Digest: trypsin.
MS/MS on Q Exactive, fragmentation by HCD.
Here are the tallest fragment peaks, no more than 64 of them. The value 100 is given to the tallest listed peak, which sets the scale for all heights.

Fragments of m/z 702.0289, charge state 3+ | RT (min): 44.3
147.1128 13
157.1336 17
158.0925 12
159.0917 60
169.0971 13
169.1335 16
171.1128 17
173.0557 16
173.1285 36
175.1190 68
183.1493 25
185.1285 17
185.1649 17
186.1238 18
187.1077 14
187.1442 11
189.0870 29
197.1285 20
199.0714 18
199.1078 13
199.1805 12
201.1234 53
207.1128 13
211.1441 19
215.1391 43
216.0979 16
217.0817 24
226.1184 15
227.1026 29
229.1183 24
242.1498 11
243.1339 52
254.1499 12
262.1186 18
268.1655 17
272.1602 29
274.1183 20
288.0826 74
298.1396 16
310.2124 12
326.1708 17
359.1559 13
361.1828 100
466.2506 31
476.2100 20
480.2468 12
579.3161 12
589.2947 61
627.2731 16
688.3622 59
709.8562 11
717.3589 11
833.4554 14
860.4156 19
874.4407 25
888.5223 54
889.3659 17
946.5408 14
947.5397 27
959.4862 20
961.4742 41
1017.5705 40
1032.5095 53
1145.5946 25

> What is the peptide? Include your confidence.
IEIKDM(+15.99)NVIASWVIDGER (very strong, 99%)

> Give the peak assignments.
int(IA-CO) at 157.1336; y1-NH3 at 158.0925; immonium W at 159.0917; int(DG) at 173.0557; y1 at 175.1190; int(IA) at 185.1285; int(ID-CO) at 201.1234; a2 at 215.1391; int(ID) at 229.1183; b2 at 243.1339; int(IAS-H2O) at 254.1499; int(IAS) at 272.1602; int(SW) at 274.1183; y3 at 361.1828; y4 at 476.2100; b8²⁺ at 480.2468; y5 at 589.2947; y6 at 688.3622; b7 at 860.4156; y7 at 874.4407; b8 at 959.4862; y8 at 961.4742; y9 at 1032.5095; y10 at 1145.5946

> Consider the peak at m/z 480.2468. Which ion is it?
Ion b8²⁺ is the peak at m/z 480.2468: the first 8 residues (IEIKDMNV), charge 2+.

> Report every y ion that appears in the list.
y1, y3, y4, y5, y6, y7, y8, y9 and y10.

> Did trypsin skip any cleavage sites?
1: after K4.

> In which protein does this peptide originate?
Uncharacterized protein (VSAL_II0509, B6ERD0), residues 60 to 77.